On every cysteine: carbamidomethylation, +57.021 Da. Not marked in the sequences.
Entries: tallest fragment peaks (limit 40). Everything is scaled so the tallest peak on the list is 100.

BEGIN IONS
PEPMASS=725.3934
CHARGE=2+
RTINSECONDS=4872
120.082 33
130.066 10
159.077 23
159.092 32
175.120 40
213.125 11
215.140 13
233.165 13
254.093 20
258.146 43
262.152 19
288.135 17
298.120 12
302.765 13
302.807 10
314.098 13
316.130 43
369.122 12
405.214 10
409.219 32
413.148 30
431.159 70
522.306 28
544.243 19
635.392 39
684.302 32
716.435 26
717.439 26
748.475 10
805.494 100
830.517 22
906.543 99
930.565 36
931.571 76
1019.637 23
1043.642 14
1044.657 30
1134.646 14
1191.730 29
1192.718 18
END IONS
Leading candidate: (+27.99)-TWDLTGLLLFSR, 85%
PTMs: formylation on the N-terminus; Precursor error: +4.1 ppm; Bonds covered: 10 of 11; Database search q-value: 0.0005; Protein: Contactin-associated protein 1 (Cntnap1, P97846); Organism: Rattus norvegicus
Fragment assignments: {"805.494": "y7", "906.543": "y8", "431.159": "b3", "316.130": "b2", "175.120": "y1", "635.392": "y5", "120.082": "Imm-F", "409.219": "y3", "684.302": "b6-18", "159.092": "Imm-W", "413.148": "b3-18", "522.306": "y4", "159.077": "TG internal", "1019.637": "y9", "544.243": "b4", "262.152": "y2", "288.135": "a2", "215.140": "LT internal", "298.120": "b2-18", "748.475": "y6"}

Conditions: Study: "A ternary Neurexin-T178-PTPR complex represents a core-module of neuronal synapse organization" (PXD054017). The study's record names Mus musculus and Rattus norvegicus. The digestion used trypsin. These are HCD spectra.